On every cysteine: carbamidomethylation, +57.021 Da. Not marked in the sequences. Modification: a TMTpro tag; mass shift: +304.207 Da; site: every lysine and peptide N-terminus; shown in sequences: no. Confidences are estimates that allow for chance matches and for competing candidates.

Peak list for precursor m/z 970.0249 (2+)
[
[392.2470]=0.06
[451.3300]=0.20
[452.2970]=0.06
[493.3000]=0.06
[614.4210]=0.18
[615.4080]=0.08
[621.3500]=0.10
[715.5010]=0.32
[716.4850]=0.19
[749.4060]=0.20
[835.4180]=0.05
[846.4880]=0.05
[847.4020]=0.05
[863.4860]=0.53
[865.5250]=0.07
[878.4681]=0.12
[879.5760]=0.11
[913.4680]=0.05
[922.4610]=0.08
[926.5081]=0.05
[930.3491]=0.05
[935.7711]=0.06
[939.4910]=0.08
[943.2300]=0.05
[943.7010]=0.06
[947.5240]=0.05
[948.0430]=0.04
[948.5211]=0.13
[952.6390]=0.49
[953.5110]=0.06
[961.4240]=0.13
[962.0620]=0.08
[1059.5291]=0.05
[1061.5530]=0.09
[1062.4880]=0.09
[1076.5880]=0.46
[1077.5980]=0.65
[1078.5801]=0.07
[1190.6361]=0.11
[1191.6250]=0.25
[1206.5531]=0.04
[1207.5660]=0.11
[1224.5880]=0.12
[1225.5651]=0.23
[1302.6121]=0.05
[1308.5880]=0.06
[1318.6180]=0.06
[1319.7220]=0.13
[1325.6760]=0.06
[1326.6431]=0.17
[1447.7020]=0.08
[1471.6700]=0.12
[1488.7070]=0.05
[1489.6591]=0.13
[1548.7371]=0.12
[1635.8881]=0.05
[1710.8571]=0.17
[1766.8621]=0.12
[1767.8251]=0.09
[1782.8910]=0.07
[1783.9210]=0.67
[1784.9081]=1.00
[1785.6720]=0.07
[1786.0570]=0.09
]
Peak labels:
451.33  y1 +K
878.47  y4 +YTY
1076.59  y6 +PT
1190.64  y7 +N
392.25  b1 +S
493.30  b2 +T
621.35  b3 +Q
749.41  b4 +Q
863.49  b5 +N
1061.55  b7 +PT
1224.59  b8 +Y
1325.68  b9 +T
1488.71  b10 +Y
1059.53  y6-NH3
1207.57  b8-NH3
1308.59  b9-NH3
1471.67  b10-NH3
Candidates:
#1 STQQNPTYTYK 0.99
Mods: only the fixed ones
Share of listed intensity explained: 26%
Cleavages seen: 9 of 10
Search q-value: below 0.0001
Source protein: Cytochrome (KY5_6931, A0A291QJP6)
Protein's organism: Streptomyces formicae
Measured neutral mass: 1938.035 Da
Residues whose order the peaks leave open: P6-T7

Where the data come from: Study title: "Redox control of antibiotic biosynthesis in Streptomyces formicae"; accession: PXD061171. Sample source (organism): Streptomyces formicae. The sample: material: whole-cell biomass; medium: SFM agar; time: 5 days growth. Digest: trypsin. Spectra from Orbitrap Eclipse, fragmentation method CID.